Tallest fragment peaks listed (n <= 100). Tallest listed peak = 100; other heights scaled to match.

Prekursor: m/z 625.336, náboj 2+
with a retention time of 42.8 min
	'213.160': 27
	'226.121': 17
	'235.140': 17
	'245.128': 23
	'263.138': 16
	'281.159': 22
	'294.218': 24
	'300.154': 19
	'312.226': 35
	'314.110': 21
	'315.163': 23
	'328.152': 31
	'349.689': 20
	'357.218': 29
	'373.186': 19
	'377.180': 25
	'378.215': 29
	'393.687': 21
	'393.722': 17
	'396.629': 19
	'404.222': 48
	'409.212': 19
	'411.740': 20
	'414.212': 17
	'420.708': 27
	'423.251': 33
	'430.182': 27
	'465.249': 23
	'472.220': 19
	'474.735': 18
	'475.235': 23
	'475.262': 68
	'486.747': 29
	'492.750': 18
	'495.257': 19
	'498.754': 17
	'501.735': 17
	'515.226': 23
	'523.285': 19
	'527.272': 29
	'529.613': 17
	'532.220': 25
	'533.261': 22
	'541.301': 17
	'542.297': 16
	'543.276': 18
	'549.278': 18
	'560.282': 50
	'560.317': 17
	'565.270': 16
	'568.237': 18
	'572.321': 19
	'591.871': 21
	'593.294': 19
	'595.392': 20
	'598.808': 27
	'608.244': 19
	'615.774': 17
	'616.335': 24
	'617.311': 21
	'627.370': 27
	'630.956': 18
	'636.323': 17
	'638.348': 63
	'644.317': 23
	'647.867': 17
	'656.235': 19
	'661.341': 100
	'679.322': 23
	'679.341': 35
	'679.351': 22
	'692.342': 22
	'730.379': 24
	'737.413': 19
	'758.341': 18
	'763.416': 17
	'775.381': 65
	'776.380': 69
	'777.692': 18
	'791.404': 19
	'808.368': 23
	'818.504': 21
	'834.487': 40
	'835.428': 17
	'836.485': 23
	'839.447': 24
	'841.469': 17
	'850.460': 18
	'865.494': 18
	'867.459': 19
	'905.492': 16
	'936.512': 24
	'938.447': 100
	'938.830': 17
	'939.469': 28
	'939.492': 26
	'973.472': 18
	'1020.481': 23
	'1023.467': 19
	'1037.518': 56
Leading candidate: IVVYNWASAAR
Confidence: high, 99%
Modifications: none
Chemical formula: C58H88N16O15
Calculated monoisotopic mass: 1248.6615 Da
Share of listed intensity explained: 26%
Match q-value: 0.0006
Neutral mass: 1248.657 Da
Stretches of unproven order: I1-V2, S8-R11
Annotated peaks:
213.160 → b2
294.218 → b3-H2O
312.226 → b3
377.180 → internal VYN
404.222 → y4
475.262 → y5
560.282 → y10-NH3(2+)
616.335 → precursor-H2O(2+)
644.317 → y6-NH3
661.341 → y6
775.381 → y7
938.447 → y8
1020.481 → y9-NH3
1037.518 → y9

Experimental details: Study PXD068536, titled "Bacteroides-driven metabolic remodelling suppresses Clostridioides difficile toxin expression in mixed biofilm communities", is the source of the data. The sample under study is from Phocaeicola dorei CL02T00C15. Conditions of this sample: strain: CL02T00C15; medium: SAB+ broth. The digestion used trypsin. Analysis was carried out on timsTOF Pro.